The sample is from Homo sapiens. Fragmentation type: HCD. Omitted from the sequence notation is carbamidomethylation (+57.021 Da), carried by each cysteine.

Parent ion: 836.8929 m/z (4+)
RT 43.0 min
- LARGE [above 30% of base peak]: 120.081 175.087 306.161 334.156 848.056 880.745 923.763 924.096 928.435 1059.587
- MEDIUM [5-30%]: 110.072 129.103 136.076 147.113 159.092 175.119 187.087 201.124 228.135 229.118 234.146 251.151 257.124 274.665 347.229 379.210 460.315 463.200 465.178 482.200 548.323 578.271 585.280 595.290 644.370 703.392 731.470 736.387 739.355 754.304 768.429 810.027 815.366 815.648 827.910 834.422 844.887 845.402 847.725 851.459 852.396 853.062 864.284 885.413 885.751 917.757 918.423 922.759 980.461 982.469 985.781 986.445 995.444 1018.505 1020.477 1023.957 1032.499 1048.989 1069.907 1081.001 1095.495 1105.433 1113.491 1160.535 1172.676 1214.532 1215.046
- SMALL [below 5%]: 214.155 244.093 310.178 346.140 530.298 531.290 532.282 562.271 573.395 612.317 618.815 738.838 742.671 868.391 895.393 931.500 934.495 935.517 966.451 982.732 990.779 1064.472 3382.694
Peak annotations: immonium H (110.072), immonium F (120.081), immonium Y (136.076), immonium W (159.092), y1 (175.119), int(FWE) (463.200), y4 (531.290), y10^2 (578.271), y5 (644.370), y13^2 (738.838), y20^3 (742.671), y22^3 (810.027), y23^3 (847.725), y23^3 13C (848.056), y24^3 (880.745), y16^2 (895.393), y25^3 (923.763), y25^3 13C (924.096), y18^2 (980.461), y26^3 (985.781), y19^2 (1048.989), b19^2 (1095.495), y20^2 (1113.491), y22^2 (1214.532)
Peptide call: [Carbamyl]-AKFWEVISDEHGIDPTGTYHGDSDLQLDR (0.99)
Modifications: carbamylation on the N-terminus
Calculated mass: 3343.5382 Da
Mass error: +1.3 ppm
Bond coverage: 14 of 28
Observed mass: 3343.542 Da